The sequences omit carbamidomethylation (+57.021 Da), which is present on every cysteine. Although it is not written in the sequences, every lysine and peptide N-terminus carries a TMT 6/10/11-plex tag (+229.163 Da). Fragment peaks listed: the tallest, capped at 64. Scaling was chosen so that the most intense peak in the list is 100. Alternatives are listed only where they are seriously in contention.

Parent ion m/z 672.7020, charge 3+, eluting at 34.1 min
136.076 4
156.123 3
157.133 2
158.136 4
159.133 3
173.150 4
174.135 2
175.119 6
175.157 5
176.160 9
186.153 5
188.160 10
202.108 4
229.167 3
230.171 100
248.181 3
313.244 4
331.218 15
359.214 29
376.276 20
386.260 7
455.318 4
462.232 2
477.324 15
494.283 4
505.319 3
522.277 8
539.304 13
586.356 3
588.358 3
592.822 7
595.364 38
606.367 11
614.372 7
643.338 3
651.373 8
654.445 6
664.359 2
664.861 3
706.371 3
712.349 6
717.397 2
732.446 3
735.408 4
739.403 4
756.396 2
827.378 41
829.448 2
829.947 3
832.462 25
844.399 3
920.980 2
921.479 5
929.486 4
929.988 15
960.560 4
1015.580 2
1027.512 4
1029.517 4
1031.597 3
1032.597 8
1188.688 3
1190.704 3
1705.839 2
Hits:
1) EYW[Trp->Kynurenin]DKPEETK (good, 90%)
Chemical formula: C83[13C]12H145N16[15N]3O28
Monoisotopic mass: 2015.0820 Da
Intensity explained: 64%
Bonds covered: 9 of 9
Source protein: Malonate--CoA ligase ACSF3, mitochondrial (Acsf3, Q3URE1)
Position in protein: 433-442
Species: Mus musculus
Precursor neutral mass: 2015.084 Da
Annotated peaks:
376.28: y1+
477.32: y2+
606.37: y3+
735.41: y4+
832.46: y5+
595.36: y6++
829.45: y9++
359.21: b1+
522.28: b2+
712.35: b3+
827.38: b4+
592.82: b5++
588.36: y3-H2O+
717.40: y4-H2O+
586.36: y6-H2O++
739.40: y8-NH3++
331.22: a1+
494.28: a2+
455.32: int KP
136.08: imm(Y)
230.17: cleaved tag
829.95: y9++ M+1

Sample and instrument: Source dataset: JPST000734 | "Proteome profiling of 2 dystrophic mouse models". Biological source: Mus musculus. Experimental condition: strain: C57BL/6 background; material: tibialis anterior muscle; health: mixed: healthy and Duchenne muscular dystrophy models; time: 16 weeks of age; multiplexed genotypes: wild type, mdx, mdx52 (3 mice each); fraction: IEF fraction 44. The peptides come from proteins digested with trypsin. Acquired on Q Exactive with HCD.